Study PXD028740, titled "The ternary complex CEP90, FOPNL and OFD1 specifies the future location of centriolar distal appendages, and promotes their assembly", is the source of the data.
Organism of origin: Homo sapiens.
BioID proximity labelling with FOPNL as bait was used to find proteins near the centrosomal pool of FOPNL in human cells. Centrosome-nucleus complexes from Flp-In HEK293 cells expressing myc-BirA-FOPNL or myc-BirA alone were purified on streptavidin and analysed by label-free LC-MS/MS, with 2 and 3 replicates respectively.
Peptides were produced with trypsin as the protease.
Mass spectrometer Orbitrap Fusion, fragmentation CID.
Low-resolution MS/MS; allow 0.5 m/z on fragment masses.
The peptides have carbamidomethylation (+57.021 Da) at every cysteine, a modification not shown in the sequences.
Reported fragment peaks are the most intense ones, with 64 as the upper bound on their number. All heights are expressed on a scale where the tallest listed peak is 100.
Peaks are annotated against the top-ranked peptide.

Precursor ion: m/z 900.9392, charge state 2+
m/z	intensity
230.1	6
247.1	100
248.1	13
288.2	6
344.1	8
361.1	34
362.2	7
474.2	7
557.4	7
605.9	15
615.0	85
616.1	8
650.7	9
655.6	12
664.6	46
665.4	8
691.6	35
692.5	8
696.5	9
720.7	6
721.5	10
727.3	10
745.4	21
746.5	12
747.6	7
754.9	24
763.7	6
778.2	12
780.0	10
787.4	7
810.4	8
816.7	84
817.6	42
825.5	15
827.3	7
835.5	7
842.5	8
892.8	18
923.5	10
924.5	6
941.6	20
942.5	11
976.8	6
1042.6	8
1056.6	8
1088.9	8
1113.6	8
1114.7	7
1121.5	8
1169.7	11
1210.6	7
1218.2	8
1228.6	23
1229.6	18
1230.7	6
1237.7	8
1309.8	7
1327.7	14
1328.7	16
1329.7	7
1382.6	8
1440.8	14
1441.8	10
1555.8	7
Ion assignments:
230.1	a3
247.1	y2
344.1	y3-17
361.1	y3
362.2	y3 iso1
474.2	y4
557.4	b11^2
615.0	b12^2
664.6	b13^2
727.3	b7-18
745.4	b7
746.5	b7 iso1
778.2	b15^2
825.5	b8-17
892.8	precursor-17^2
923.5	b9-18
941.6	b9 or y9-18
1042.6	b10
1056.6	y10
1113.6	b11
1114.7	b11 iso1
1210.6	b12-18
1228.6	b12
1229.6	b12 iso1
1309.8	b13-18
1327.7	b13
1440.8	b14
1441.8	b14 iso1
Best candidate: EAGTKEEPVTADVINPM
Match confidence: very strong, 99%
Elemental formula: C76H125N19O29S
Monoisotopic mass: 1799.8611 Da
Precursor mass error: +1.5 ppm
From protein: U4/U6.U5 tri-snRNP-associated protein 1 (SART1, O43290)
Observed mass: 1799.864 Da
Order not shown by the fragments: E1-E7, P8-T10, P16-M17